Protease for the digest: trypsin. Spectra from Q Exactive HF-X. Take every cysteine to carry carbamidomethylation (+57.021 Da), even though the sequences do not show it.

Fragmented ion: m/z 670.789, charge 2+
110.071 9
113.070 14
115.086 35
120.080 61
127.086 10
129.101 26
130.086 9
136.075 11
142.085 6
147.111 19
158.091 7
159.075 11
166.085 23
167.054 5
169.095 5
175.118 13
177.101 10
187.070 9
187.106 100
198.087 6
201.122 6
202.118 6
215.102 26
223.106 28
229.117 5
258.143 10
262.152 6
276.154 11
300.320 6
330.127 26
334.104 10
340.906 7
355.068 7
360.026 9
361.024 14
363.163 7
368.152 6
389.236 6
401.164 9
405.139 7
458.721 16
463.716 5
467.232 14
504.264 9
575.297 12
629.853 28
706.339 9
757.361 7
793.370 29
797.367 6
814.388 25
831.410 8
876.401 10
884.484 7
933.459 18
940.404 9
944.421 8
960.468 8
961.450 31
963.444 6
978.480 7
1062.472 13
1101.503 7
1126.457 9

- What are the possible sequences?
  {"DVDAM(ox)SMADIEK": 0.99}

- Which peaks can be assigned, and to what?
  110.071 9 ?
113.070 14 ?
115.086 35 ?
120.080 61 ?
127.086 10 ?
129.101 26 y1-H2O+
130.086 9 y1-NH3+
136.075 11 ?
142.085 6 ?
147.111 19 y1+
158.091 7 ?
159.075 11 ?
166.085 23 ?
167.054 5 ?
169.095 5 ?
175.118 13 ?
177.101 10 ?
187.070 9 ?
187.106 100 a2+
198.087 6 ?
201.122 6 ?
202.118 6 ?
215.102 26 b2+
223.106 28 ?
229.117 5 ?
258.143 10 y2-H2O+
262.152 6 ?
276.154 11 y2+
300.320 6 ?
330.127 26 b3+
334.104 10 int(DAM(ox))
340.906 7 ?
355.068 7 ?
360.026 9 ?
361.024 14 ?
363.163 7 ?
368.152 6 ?
389.236 6 y3+
401.164 9 b4+
405.139 7 int(SMAD)
458.721 16 ?
463.716 5 ?
467.232 14 ?
504.264 9 y4+
575.297 12 y5+
629.853 28 ?
706.339 9 y6+
757.361 7 ?
793.370 29 y7+
797.367 6 ?
814.388 25 ?
831.410 8 ?
876.401 10 y8-CH4SO+
884.484 7 ?
933.459 18 ?
940.404 9 y8+
944.421 8 ?
960.468 8 ?
961.450 31 ?
963.444 6 ?
978.480 7 ?
1062.472 13 y10-CH4SO+
1101.503 7 ?
1126.457 9 y10+

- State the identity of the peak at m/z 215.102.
  At m/z 215.102 the ion is b2+, which denotes the first 2 residues (DV), charge 1+.

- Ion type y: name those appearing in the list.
  y1, y2, y3, y4, y5, y6, y7, y8 and y10.

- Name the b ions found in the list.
  b2, b3 and b4.